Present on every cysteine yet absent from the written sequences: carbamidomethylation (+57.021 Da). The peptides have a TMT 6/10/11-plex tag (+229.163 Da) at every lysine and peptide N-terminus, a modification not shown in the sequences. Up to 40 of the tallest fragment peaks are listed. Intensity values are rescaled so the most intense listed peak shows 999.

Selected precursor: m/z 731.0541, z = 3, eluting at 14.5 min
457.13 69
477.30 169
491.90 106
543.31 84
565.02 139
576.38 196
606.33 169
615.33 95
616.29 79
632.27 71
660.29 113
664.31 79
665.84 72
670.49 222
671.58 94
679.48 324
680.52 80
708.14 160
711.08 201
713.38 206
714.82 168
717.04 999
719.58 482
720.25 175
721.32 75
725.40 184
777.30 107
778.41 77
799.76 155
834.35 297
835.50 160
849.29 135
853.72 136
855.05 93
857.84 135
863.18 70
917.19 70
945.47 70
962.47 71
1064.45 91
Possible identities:
  GRASSHSSQ[Deamidated]TQGGGSVTK (0.70)
Peaks accounted for:
679.48  b11++
834.35  y7
576.38  y3
720.25  y5
477.30  y2
606.33  b10-H2O++ or b17+++
835.50  y7 M+1
708.14  b12++
565.02  b9++
857.84  b16++
660.29  a5
777.30  y6
615.33  b10++
721.32  y5 M+1
962.47  y8
945.47  y8-NH3

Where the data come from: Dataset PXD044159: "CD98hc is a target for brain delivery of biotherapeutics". The material is from Homo sapiens. Digestion: trypsin. How were the spectra acquired? On Orbitrap Fusion, using CID. Fragment tolerance: 0.5 m/z.